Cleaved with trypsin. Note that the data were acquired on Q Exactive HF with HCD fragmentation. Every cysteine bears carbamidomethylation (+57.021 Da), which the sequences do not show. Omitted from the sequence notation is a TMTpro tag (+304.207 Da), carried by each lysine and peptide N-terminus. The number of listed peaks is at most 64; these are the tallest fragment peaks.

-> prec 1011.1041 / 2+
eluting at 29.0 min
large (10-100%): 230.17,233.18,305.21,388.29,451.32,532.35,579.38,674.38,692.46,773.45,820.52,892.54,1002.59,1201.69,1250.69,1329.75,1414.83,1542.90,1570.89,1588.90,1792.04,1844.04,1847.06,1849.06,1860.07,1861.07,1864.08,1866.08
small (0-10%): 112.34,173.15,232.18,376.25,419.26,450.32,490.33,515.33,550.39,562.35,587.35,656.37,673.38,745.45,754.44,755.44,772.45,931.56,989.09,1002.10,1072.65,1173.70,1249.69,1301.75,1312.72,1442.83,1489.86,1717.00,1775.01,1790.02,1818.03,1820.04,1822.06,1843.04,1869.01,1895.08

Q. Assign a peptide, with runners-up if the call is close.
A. ARPQTTLEQLQK (99%)

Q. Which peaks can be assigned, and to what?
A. cleaved tag at 305.21, b(1) at 376.25, y(1) at 451.32, b(2)-NH3 at 515.33, b(2) at 532.35, y(2)-NH3 at 562.35, y(2) at 579.38, b(9)-H2O²⁺ at 656.37, y(3) at 692.46, y(4) at 820.52, precursor-H2O²⁺ at 1002.10, precursor-NH3²⁺ at 1002.59, b(7) at 1072.65, a(8) at 1173.70, b(8) at 1201.69, a(9) at 1301.75, b(9)-NH3 at 1312.72, b(9) at 1329.75, a(10) at 1414.83, b(10) at 1442.83, y(10) at 1489.86, a(11) at 1542.90, b(11) at 1570.89

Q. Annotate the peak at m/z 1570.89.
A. That's b(11) at m/z 1570.89, in other words the first 11 residues (ARPQTTLEQLQ), charge 1+.

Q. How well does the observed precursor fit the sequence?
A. Error in ppm: +0.5 (calculated m/z 1011.1036).

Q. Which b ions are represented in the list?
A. b1, b2, b7, b8, b9, b10 and b11.